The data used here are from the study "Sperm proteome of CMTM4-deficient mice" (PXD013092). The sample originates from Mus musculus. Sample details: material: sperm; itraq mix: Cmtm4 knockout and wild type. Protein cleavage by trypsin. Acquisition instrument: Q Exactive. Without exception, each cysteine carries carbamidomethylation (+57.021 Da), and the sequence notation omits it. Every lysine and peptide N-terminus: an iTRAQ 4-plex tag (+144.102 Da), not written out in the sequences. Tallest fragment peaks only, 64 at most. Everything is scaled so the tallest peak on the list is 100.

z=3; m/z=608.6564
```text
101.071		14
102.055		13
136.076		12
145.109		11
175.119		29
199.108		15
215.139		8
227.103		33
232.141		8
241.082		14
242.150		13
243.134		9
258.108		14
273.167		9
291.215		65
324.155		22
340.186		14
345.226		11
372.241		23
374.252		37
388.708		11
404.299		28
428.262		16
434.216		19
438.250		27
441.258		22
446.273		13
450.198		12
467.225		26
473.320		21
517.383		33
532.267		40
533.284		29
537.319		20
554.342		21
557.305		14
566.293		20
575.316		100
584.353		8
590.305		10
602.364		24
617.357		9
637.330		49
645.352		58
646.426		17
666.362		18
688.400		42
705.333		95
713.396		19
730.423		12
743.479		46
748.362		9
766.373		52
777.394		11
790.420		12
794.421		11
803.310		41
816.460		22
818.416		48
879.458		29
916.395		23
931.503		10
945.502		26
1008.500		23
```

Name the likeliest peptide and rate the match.
SLTELQELEAVYER
Chance of being right: 0.99

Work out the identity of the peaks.
101.07  imm Q
102.06  imm E
136.08  imm Y
145.11  tag ion
175.12  y1
232.14  b1
345.23  b2
428.26  b3-H2O
446.27  b3
450.20  y3-NH3
467.23  y3
557.31  b4-H2O
566.29  y4
575.32  b4
637.33  y5
688.40  b5
748.36  y6-H2O
766.37  y6
816.46  b6
879.46  y7
945.50  b7
1008.50  y8

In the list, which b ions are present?
b1, b2, b3, b4, b5, b6 and b7.

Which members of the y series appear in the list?
y1, y3, y4, y5, y6, y7 and y8.

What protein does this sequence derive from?
Conserved oligomeric Golgi complex subunit 4 (Cog4, Q8R1U1), residues 35 to 48.

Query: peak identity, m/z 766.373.
The ion y6 accounts for m/z 766.373: the last 6 residues (EAVYER), charge 1+.